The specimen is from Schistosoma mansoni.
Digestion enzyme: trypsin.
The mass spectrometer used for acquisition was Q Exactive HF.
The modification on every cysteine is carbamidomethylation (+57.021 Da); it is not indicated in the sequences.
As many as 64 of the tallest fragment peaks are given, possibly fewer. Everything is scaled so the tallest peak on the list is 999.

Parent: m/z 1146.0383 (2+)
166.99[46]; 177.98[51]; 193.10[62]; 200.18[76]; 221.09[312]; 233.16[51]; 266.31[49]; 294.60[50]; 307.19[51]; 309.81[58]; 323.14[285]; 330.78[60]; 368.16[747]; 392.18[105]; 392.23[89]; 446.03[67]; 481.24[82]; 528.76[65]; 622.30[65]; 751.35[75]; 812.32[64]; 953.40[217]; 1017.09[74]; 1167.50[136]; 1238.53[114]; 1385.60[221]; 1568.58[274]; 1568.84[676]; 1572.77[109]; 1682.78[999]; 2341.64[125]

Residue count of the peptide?
20 residues in total.

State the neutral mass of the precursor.
The neutral mass is 2290.062 Da, from (m/z − 1.00728) × 2.

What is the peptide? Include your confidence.
  GYFIQPTVFADVSDEMCIAK	0.99

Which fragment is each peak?
622.30 y5+; 751.35 y6+ +E; 953.40 y8+ +SD; 1167.50 y10+ +DV; 1238.53 y11+ +A; 1385.60 y12+ +F; 1682.78 y15+ +PTV; 221.09 b2+ +GY; 368.16 b3+ +F; 481.24 b4+ +I; 193.10 a2+

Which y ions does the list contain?
y5, y6, y8, y10, y11, y12 and y15.